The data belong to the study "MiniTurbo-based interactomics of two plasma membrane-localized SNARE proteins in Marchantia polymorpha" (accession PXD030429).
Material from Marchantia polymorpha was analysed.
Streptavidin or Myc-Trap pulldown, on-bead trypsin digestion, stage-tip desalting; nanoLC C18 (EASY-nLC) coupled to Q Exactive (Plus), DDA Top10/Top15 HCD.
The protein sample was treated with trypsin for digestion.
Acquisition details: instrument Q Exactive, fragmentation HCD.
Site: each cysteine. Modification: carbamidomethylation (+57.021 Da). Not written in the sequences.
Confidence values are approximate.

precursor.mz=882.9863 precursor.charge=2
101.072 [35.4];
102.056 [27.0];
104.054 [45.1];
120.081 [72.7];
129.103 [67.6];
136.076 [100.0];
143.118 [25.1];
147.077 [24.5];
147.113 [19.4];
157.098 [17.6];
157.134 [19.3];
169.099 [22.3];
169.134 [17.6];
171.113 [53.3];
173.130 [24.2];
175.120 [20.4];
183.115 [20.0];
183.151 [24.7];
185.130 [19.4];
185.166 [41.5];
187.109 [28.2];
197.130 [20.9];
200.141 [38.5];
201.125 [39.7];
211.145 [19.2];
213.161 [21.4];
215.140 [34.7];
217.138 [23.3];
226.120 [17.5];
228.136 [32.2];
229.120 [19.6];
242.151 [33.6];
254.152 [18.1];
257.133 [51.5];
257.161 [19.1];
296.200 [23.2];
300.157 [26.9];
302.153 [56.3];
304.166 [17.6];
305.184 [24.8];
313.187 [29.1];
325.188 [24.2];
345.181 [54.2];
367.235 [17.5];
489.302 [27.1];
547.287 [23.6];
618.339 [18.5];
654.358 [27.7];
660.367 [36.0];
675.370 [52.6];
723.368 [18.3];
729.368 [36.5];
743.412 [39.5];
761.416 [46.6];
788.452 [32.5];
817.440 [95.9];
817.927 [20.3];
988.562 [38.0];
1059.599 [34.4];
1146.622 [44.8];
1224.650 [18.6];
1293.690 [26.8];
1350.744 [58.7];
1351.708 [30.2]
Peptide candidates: {"VAMLGFSASILGEALTGK": "firm"}
PTMs: none
Chemical formula: C79H133N19O24S
Monoisotopic mass: 1763.9492 Da
Precursor error: +5.0 ppm
Explained intensity: 37%
Bonds covered: 13 of 17
Protein: Uncharacterized protein (AXG93_424s1050, A0A176WDR9)
Organism: Marchantia polymorpha
Neutral mass: 1763.958 Da
Order not fixed by the main ion series: V1-A2, S9-I10, A14-L15, T16-G17
What each peak is:
- 102.056: E immonium
- 104.054: M immonium
- 120.081: F immonium
- 129.103: y1-H2O
- 143.118: a2
- 147.113: y1
- 171.113: b2
- 187.109: y2-NH3
- 300.157: int LGE
- 302.153: b3
- 305.184: y3
- 489.302: y5
- 618.339: y6
- 675.370: y7
- 788.452: y8
- 988.562: y10
- 1059.599: y11
- 1146.622: y12
- 1293.690: y13
- 1350.744: y14